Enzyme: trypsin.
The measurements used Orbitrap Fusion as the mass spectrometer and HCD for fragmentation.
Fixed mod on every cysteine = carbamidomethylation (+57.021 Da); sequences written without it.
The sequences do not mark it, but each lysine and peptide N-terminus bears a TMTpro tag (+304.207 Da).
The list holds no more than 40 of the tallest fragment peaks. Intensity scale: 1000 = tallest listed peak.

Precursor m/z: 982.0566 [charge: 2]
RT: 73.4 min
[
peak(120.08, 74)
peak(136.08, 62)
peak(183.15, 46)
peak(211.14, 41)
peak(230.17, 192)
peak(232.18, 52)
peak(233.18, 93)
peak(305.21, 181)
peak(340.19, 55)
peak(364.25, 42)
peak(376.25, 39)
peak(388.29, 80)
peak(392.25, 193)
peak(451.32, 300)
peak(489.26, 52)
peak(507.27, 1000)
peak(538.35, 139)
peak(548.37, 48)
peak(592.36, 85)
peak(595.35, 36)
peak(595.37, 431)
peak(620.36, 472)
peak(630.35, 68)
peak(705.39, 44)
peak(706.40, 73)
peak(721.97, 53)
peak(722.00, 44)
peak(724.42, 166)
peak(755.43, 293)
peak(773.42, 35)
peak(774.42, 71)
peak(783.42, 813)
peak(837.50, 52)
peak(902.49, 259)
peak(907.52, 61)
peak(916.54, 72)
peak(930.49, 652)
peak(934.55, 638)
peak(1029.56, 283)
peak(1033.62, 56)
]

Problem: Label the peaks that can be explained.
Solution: y1 451.32; y2 538.35; y3 595.37; y4 724.42; y5 837.50; y6 934.55; y7 1033.62; b1 392.25; b2 507.27; b3 620.36; b4 783.42; b5 930.49; b6 1029.56; y4-H2O 706.40; y6-H2O 916.54; b2-H2O 489.26; a1 364.25; a3 592.36; a4 755.43; a5 902.49; int PL-CO 183.15; int PL 211.14; int PLE 340.19; F immonium 120.08; Y immonium 136.08; tag ion 305.21

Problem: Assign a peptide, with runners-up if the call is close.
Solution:
1) SDLYFVPLEGSK, probability 0.99